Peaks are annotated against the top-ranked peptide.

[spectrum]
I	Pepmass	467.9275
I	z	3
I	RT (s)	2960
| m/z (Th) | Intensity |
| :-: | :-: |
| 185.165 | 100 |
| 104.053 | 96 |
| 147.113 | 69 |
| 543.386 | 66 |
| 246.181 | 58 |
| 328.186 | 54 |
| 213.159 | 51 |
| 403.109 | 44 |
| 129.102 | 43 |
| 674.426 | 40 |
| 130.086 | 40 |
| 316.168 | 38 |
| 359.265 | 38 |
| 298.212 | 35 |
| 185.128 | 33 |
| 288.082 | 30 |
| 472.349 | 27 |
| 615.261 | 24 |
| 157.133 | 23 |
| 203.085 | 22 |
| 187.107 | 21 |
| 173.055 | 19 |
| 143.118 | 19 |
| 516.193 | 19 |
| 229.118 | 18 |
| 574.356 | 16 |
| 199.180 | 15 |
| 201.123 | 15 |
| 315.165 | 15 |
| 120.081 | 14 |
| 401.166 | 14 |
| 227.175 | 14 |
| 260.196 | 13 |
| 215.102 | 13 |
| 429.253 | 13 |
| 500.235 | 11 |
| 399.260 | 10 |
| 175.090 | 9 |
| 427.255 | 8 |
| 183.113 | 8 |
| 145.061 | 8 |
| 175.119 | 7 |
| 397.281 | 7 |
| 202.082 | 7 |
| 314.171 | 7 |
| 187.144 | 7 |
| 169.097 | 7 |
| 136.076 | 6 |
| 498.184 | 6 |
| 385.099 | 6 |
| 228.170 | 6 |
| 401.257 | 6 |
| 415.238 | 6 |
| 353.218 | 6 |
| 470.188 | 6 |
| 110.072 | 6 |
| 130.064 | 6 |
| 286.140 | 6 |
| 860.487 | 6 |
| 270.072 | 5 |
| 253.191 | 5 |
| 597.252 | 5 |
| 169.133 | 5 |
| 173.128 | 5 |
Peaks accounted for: 104.053: imm M, 129.102: y(1)-H2O, 130.086: y(1)-NH3, 145.061: int. DG-CO, 147.113: y(1), 157.133: int. AI-CO, 173.055: int. DG, 175.090: int. MA-CO, 185.128: int. AI, 185.165: a(2), 199.180: int. II-CO, 201.123: int. LD-CO, 203.085: int. MA, 213.159: b(2), 227.175: int. II, 228.170: y(2)-H2O, 229.118: int. LD, 246.181: y(2), 286.140: int. LDG, 288.082: int. DGD, 298.212: int. AII, 316.168: int. LMA, 328.186: b(3), 359.265: y(3), 397.281: int. AIIV, 401.166: int. LDGD, 403.109: int. DGDD, 429.253: int. LMAI, 472.349: y(4), 500.235: b(5), 543.386: y(5), 597.252: b(6)-H2O, 615.261: b(6), 674.426: y(6)
Candidate: VLDGDDLMAIIVK (almost certain)
PTMs: none | Calculated mass: 1400.7585 Da | Protein: Phosphoglucosamine mutase (glmM, B5Y9E8) | Protein positions: 255-267 | Species: Coprothermobacter proteolyticus | Neutral mass: 1400.761 Da | Order not fixed by the main ion series: V1-L2, G4-D5

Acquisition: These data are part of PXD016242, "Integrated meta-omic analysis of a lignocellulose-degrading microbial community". Sample conditions: organism: SEM1b microbial consortium (Ruminiclostridium thermocellum, Coprothermobacter proteolyticus, Methanothermobacter thermautotrophicus and others); material: cells from culture; medium: spruce cellulose medium; time: 13 h. Digestion: trypsin. Run on Q Exactive, fragmented with HCD.